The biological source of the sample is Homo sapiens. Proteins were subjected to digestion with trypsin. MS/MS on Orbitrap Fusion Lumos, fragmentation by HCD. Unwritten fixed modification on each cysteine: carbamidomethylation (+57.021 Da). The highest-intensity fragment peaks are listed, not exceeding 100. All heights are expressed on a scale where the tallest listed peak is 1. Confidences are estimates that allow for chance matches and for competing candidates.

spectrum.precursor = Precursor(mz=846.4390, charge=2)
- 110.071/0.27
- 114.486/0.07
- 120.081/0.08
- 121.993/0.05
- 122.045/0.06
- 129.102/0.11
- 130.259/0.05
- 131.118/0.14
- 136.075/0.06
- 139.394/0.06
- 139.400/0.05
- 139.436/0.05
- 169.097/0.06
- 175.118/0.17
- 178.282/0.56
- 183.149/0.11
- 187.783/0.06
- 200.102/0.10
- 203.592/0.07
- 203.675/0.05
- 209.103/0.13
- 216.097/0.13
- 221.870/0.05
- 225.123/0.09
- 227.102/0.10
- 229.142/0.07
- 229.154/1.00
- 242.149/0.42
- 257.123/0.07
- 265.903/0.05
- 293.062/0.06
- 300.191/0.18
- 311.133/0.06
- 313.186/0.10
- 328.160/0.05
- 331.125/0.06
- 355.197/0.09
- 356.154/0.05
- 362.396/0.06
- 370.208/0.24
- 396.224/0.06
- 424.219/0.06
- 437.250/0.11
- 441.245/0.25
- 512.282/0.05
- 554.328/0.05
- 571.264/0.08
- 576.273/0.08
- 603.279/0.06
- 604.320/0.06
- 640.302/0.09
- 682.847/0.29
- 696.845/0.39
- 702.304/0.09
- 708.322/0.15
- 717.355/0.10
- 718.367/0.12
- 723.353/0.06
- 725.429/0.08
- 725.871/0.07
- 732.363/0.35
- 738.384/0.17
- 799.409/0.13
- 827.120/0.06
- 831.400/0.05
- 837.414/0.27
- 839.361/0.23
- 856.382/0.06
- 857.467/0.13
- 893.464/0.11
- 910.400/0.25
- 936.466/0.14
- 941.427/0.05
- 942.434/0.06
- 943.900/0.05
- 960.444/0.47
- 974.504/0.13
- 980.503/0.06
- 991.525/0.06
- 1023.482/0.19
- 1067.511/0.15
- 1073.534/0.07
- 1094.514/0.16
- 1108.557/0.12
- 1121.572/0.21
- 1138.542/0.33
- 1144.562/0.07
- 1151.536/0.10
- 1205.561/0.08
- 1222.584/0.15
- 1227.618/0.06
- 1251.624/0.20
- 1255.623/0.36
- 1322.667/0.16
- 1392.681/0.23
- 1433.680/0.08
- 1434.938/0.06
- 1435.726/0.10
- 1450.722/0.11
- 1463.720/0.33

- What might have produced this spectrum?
  LQQAIAMHSQFHAPL
Confidence in the match: almost certain, 99%

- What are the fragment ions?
  229.154,y2+
242.149,b2+
696.845,b12++
1255.623,b11+
732.363,b13++
1138.542,y10+
1463.720,b13+
110.071,imm. H
441.245,b4+
370.208,b3+
1392.681,b12+
1251.624,y11+
300.191,y3+
1322.667,y12+
1067.511,y9+
936.466,y8+
799.409,y7+
216.097,int SQ
209.103,int HA
1108.557,b10+
1450.722,y13+
893.464,b8+
437.250,y4+
200.102,int QA
717.355,y13-NH3++
313.186,int QAI
1435.726,a13+
225.123,b2-NH3+
120.081,imm. F
257.123,int QQ
725.871,y13++
169.097,int AP
723.353,b13-H2O++
424.219,b4-NH3+
980.503,b9+
554.328,b5+
328.160,int QQA

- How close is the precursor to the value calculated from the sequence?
  The mass error is +1.2 ppm, as the calculated m/z is 846.4379.

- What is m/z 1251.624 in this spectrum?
  m/z 1251.624 is identified as y11+, representing the last 11 residues (IAMHSQFHAPL), charge 1+.

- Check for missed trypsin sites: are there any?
  None were missed.